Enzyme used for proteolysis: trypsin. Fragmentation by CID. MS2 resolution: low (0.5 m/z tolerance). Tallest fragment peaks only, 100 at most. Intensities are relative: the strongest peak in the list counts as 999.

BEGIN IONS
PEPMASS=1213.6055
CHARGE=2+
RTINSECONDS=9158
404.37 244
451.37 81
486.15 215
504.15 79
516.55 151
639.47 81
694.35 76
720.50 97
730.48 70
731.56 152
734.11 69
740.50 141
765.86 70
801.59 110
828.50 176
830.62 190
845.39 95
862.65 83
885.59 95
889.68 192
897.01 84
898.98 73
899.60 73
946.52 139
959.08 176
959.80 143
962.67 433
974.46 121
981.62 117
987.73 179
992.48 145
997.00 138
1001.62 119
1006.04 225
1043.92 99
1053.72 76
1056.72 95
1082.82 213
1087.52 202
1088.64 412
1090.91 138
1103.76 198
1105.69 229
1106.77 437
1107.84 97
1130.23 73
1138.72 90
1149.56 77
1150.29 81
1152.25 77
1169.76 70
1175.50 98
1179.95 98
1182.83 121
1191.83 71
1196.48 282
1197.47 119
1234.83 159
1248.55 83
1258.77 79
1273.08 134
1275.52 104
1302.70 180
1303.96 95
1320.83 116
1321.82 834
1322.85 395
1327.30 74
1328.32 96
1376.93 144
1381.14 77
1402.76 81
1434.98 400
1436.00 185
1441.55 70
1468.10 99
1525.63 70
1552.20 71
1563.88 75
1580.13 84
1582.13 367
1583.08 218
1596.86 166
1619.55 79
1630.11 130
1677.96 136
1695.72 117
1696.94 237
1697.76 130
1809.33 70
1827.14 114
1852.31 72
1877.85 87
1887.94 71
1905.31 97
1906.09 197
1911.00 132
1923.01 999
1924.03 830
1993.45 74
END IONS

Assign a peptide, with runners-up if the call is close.
GGSNTSPEDFLSQFEVTLLTVGK
Match confidence: firm

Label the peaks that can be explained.
y4: 404.37
b6: 504.15
b8: 730.48
y7: 731.56
b9-17: 828.50
y8: 830.62
b9: 845.39
y9: 959.80
b10-18: 974.46
b10: 992.48
b11-18: 1087.52
b11-17 or y10-18: 1088.64
b11: 1105.69
y10: 1106.77
y10 isotope: 1107.84
b12-17: 1175.50
y11: 1234.83
b13-18: 1302.70
b13: 1320.83
y12: 1321.82
y12 isotope: 1322.85
y13: 1434.98
y13 isotope: 1436.00
y14-18: 1563.88
y14: 1582.13
y14 isotope: 1583.08
b15: 1596.86
b16-18: 1677.96
b16: 1695.72
y15: 1696.94
y15 isotope: 1697.76
y17-17: 1906.09
y17: 1923.01
y17 isotope: 1924.03

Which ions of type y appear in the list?
y4, y7, y8, y9, y10, y11, y12, y13, y14, y15 and y17.

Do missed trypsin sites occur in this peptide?
No missed sites.

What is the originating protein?
Major biofilm matrix component (tasA, P54507), residues 96 to 118.

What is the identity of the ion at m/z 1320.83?
At m/z 1320.83 the ion is b13, which denotes the first 13 residues (GGSNTSPEDFLSQ), charge 1+.